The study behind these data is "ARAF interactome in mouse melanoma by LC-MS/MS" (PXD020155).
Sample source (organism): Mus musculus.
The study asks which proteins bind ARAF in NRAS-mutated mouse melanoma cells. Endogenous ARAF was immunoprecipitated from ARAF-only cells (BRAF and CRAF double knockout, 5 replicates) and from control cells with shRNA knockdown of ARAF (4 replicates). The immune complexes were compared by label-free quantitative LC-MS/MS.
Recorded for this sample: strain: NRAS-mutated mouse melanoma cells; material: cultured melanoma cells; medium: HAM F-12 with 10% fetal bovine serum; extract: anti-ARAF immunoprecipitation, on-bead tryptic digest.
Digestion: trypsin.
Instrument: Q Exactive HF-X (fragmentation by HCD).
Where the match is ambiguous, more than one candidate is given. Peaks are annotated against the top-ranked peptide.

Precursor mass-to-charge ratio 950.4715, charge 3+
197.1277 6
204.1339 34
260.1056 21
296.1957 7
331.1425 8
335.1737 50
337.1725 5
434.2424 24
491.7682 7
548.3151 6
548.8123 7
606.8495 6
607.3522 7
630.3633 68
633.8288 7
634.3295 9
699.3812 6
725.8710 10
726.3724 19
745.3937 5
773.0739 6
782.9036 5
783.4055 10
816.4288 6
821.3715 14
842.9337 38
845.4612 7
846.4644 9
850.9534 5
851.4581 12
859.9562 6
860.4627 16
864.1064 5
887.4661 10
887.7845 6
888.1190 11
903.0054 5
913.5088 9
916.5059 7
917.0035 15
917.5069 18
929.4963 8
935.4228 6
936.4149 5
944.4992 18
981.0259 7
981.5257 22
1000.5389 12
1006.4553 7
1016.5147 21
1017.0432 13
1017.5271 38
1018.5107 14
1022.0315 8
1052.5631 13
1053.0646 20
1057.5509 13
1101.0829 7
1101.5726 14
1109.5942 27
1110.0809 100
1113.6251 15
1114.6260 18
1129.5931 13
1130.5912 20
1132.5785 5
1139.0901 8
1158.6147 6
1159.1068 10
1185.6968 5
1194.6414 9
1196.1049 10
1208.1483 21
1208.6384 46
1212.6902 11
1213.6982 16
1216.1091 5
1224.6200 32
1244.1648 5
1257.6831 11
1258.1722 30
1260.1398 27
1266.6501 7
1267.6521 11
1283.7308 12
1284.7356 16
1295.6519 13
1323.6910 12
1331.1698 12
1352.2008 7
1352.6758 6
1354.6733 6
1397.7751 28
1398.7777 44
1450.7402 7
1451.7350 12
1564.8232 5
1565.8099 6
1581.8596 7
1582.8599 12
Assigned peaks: 1022.03 -> y_17 2+, 1057.55 -> y_18 2+ +A, 1139.09 -> y_19 2+ +Y, 1196.10 -> y_20 2+ +N, 1224.62 -> y_21 2+ +G, 1260.14 -> y_22 2+ +A, 1295.65 -> y_23 2+ +A, 864.11 -> y_23 3+, 1331.17 -> y_24 2+ +A, 887.78 -> y_24 3+, 260.11 -> b_3 +GMA, 331.14 -> b_4 +A, 1216.11 -> y_21-NH3 2+, 1006.46 -> b_19-NH3 2+, 888.12 -> y_24 3+ 13C
Possible identities: {"GMAAAGNYAWVNRSSMTFLTRQAFAK": 0.90}
Mass error: +0.9 ppm; Matched intensity: 13%; Cleavages seen: 8 of 25; Source protein: RNA-splicing ligase RtcB homolog (Rtcb, Q99LF4); Observed mass: 2848.393 Da
Looks chimeric with: VTDRNITLSLVANPSHLEAADPVVMGK (3+), giving 204.13 -> y_2, 335.17 -> y_3, 434.24 -> y_4, 630.36 -> y_6, 699.38 -> b_6, 745.39 -> y_7, 816.43 -> y_8, 887.47 -> y_9, 913.51 -> b_8, 1000.54 -> b_9, 1113.63 -> b_10, 1129.59 -> y_11, 1212.69 -> b_11, 1266.65 -> y_12, 1283.73 -> b_12, 1397.78 -> b_13, 1450.74 -> y_14, 1581.86 -> b_15